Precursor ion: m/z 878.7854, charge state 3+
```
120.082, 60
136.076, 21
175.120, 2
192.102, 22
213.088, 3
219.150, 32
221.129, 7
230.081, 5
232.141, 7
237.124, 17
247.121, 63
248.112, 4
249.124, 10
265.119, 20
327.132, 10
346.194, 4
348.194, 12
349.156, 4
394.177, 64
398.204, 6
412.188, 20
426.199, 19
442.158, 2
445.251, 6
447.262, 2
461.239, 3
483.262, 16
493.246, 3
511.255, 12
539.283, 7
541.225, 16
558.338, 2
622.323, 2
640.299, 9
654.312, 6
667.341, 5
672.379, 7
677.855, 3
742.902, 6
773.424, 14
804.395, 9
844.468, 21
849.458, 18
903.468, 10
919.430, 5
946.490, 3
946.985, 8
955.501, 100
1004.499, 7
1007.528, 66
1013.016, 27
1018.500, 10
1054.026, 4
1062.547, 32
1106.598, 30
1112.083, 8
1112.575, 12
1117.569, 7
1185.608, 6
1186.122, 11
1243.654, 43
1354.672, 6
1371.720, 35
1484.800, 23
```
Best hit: YTFVVDPDNVIQHVYATNLNVGR (99%)
Chemical formula: C119H180N32O36 | Calculated mass: 2633.3238 Da | Share of listed intensity explained: 80% | Order not shown by the fragments: Y1-T2, P7-D8, N9-V10, N20-V21
Assigned peaks: y1 +R 175.120, y2 +G 232.141, y4 +NV 445.251, y5 +L 558.338, y6 +N 672.379, y7 +T 773.424, y8 +A 844.468, y9 +Y 1007.528, y10 +V 1106.598, y11 +H 1243.654, y11(2+) 622.323, y12 +Q 1371.720, y13 +I 1484.800, y13(2+) 742.902, y15(2+) +NV 849.458, y17(2+) +PD 955.501, y18(2+) +D 1013.016, y19(2+) +V 1062.547, y20(2+) +V 1112.083, y21(2+) +F 1185.608, b2 +YT 265.119, b3 +F 412.188, b4 +V 511.255, y12-NH3 1354.672, y12-NH3(2+) 677.855, y17-H2O(2+) 946.490, y17-NH3(2+) 946.985, y18-NH3(2+) 1004.499, y19-NH3(2+) 1054.026, b3-H2O 394.177, b4-H2O 493.246, b7-H2O 804.395, b8-H2O 919.430, a2 237.124, a4 483.262, internal DP 213.088, internal TF-CO 221.129, internal TF 249.124, internal PDN 327.132, internal TFV 348.194, internal PDNV 426.199, internal DPDN 442.158, internal TFVV 447.262, internal FVVD 461.239, internal PDNVI 539.283, internal PDNVIQ 667.341, imm. F 120.082, imm. Y 136.076, y20(2+) isotope 1112.575

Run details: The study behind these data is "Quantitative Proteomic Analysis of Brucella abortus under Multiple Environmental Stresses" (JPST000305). Organism: Brucella abortus. Cells were washed, sonicated in lysis buffer, then proteins were reduced, alkylated and trypsin-digested in solution. Nano-LC C18, 195 min gradient, Q Exactive HF, data-dependent top-15 HCD, label-free quantification with Proteome Discoverer/SEQUEST. The sample: strain: 104-M; material: cells. The proteins were cleaved with trypsin.